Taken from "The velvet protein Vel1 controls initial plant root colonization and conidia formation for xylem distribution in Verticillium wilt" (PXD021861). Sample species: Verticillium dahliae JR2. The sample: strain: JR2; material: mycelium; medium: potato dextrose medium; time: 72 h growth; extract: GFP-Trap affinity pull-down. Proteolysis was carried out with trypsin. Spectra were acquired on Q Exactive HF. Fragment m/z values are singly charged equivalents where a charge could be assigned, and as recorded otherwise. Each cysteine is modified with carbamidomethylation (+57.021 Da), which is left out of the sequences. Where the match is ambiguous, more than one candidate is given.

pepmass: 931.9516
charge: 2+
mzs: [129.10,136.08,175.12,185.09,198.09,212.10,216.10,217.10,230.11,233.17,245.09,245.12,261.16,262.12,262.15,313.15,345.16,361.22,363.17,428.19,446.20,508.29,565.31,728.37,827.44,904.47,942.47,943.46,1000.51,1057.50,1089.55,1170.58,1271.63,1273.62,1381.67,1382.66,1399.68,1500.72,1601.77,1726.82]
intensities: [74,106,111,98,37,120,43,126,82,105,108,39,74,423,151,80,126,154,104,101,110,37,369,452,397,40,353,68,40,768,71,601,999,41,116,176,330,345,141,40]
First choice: FNTTQTLDDVYGFVSR
How sure: very high
Chemical formula: C83H123N21O28
Precursor mass error: +2.1 ppm
Intensity explained: 86%
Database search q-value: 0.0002
Source protein: UBX domain-containing protein (BJF96_g6096, A0A2J8FST4)
Protein's organism: Verticillium dahliae
Annotation: 136.08 is imm. Y, 175.12 is y1, 198.09 is internal NT-H2O, 212.10 is internal TQ-H2O, 216.10 is internal NT, 230.11 is internal TQ, 245.09 is b2-NH3, 245.12 is y2-NH3, 262.12 is b2, 262.15 is y2, 345.16 is b3-H2O, 361.22 is y3, 363.17 is b3, 446.20 is b4-H2O, 508.29 is y4, 565.31 is y5, 728.37 is y6, 827.44 is y7, 942.47 is y8, 1057.50 is y9, 1170.58 is y10, 1271.63 is y11, 1381.67 is y12-H2O, 1382.66 is y12-NH3, 1399.68 is y12, 1500.72 is y13